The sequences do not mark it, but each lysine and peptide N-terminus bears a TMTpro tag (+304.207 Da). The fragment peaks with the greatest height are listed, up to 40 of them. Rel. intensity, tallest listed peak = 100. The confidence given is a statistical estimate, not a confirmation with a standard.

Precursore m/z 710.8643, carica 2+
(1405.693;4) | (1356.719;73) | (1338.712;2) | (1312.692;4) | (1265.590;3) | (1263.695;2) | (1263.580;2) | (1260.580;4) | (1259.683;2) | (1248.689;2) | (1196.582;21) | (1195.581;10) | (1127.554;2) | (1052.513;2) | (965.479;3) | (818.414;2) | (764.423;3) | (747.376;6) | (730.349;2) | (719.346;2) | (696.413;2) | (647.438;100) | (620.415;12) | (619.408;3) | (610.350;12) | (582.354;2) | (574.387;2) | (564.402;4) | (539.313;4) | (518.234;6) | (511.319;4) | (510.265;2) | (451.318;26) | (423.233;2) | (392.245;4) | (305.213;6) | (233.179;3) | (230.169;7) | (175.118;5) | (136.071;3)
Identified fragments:
* 175.118 = y1
* 305.213 = intact tag
* 392.245 = b1
* 423.233 = y3
* 510.265 = y4
* 511.319 = a2
* 539.313 = b2
* 582.354 = a3
* 610.350 = b3
* 747.376 = y7-CH4SO
* 764.423 = b5
* 818.414 = y8-CH4SO
* 965.479 = y9-CH4SO
Call: SFAPGM(ox)STFR
How sure: fairly high
PTMs: oxidation on M6 | Share of listed intensity explained: 15% | Bond coverage: 7 of 9 | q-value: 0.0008 | From protein: Ubiquitin carboxyl-terminal hydrolase 24 (Usp24, B1AY13) | Residues: 1161-1170 | Organism: Mus musculus | Neutral mass: 1419.714 Da | Order not fixed by the main ion series: P4-G5, T8-F9

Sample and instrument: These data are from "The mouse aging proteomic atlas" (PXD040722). Taxon: Mus musculus. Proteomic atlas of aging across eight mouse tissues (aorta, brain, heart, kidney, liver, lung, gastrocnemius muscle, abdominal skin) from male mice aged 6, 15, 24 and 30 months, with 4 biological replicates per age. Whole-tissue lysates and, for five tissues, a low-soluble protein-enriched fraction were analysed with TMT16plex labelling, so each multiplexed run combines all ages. Sample details: strain: C57BL/6J; genotype: wild type; mixed in run: ages 6, 15, 24 and 30 months. The peptides come from proteins digested with trypsin. The instrument in this experiment was Orbitrap Fusion Lumos.